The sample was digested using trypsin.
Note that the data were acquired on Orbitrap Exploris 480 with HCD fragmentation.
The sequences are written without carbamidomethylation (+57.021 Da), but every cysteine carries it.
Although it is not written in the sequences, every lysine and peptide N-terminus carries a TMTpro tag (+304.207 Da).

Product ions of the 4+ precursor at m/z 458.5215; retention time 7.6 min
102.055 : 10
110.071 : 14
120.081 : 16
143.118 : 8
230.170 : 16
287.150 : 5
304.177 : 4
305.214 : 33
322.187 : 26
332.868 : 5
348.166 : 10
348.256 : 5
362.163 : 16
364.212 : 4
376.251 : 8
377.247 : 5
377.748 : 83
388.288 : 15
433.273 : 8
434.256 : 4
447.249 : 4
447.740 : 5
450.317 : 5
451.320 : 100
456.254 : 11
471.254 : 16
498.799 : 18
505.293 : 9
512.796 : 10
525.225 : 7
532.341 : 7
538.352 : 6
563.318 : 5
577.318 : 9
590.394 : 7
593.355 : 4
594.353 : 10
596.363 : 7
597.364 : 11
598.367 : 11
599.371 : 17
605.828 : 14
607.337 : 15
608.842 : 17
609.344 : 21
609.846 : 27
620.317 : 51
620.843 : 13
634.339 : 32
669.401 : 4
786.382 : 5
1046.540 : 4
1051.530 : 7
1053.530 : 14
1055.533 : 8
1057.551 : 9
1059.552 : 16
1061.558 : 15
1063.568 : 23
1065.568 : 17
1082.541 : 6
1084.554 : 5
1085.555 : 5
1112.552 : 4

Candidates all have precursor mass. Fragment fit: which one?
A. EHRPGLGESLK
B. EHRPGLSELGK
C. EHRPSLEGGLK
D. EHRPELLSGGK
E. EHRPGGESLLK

The answer is C. Compare the matched b and y ions: 4 for A, 4 for B, 8 for C, 3 for D and 4 for E.

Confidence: firm, 99%
Peak identities: y_1 451.32 | cleaved tag 305.21 | b_9²⁺ 634.34 | b_8²⁺ 605.83 | imm(H) 110.07 | b_5²⁺ 456.25 | b_6²⁺ 512.80 | imm(E) 102.06 | b_7²⁺ 577.32 | b_5-NH3²⁺ 447.74 | b_5-H2O²⁺ 447.25 | b_3²⁺ 364.21 | b_1 434.26